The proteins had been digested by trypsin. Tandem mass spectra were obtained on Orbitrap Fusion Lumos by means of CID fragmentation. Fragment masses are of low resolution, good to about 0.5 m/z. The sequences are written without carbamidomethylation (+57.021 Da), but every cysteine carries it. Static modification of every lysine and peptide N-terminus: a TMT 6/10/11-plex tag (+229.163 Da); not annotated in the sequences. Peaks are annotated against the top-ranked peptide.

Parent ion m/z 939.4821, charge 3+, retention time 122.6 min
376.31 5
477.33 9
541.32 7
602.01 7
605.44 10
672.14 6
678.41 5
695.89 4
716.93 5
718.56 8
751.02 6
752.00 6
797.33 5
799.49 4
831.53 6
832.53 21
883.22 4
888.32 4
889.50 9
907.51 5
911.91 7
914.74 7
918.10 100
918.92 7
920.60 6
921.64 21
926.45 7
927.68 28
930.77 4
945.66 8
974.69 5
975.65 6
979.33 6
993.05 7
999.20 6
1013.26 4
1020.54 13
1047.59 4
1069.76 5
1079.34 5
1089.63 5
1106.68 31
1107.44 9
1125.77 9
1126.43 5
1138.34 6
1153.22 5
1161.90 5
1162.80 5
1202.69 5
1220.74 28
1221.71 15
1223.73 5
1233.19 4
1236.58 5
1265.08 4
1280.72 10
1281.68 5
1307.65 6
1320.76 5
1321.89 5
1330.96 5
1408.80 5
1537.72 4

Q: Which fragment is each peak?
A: 376.31 is y(1) | 477.33 is y(2) | 605.44 is y(3) | 718.56 is y(4) | 832.53 is y(5) | 945.66 is y(6) | 1223.73 is y(8) | 1280.72 is y(9) | 889.50 is b(6) | 1020.54 is b(7) | 1220.74 is b(9) | 1307.65 is b(10) | 993.05 is b(16)++ | 1106.68 is b(18)++ | 1089.63 is b(8)-H2O | 1202.69 is b(9)-H2O | 927.68 is b(15)-H2O++ or y(6)-H2O | 1221.71 is b(9) M+1 | 1281.68 is y(9) M+1

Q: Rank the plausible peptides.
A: NSTEDIMSLSTQGDYINLQTK (confident)

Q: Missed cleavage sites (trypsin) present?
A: Zero missed sites.

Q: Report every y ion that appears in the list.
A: y1, y2, y3, y4, y5, y6, y8 and y9.

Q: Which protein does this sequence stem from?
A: Ras-related protein Rab-7L1 (RAB29, O14966), residues 176 to 196.